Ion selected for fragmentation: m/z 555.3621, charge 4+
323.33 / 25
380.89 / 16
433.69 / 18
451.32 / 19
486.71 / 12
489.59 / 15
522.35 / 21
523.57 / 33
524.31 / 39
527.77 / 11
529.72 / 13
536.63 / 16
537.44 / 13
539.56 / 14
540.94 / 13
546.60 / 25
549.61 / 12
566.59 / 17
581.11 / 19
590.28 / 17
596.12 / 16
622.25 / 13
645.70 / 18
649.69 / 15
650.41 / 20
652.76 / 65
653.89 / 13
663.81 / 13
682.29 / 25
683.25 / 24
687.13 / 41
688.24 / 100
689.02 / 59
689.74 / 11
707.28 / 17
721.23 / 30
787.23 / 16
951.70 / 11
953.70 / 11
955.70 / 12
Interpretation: [+304.2071]-LK[+304.2071]QVLLHQQAK[+304.2071]
Probability correct: 0.98
Alternative assignments: none found
PTMs: a TMTpro tag on the N-terminus, a TMTpro tag on K2 and a TMTpro tag on K11; Chemical formula: C83[13C]21H179N21[15N]6O24; Theoretical neutral mass: 2217.4143 Da; Precursor error: +2.3 ppm; Bond coverage: 7 of 10; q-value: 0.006; From protein: Lactotransferrin (LTF, P02788); Protein positions: 628-638
Assignments: 652.76 (b6^2), 721.23 (b7^2), 522.35 (y2), 650.41 (y3), 451.32 (y1), 566.59 (b9^3), 590.28 (b10^3), 596.12 (b5^2), 539.56 (b4^2)

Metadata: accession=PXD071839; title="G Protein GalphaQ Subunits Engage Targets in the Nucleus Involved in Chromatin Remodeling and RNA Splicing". Sampled organism(s): Homo sapiens. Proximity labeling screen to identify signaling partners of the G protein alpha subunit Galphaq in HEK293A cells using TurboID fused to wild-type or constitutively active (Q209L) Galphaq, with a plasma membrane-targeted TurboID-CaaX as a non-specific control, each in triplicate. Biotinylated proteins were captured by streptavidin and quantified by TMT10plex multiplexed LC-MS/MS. Proteins were digested with trypsin. The spectra come from Orbitrap Fusion, and fragmentation was by CID. Expect fragment mass errors of up to 0.5 m/z.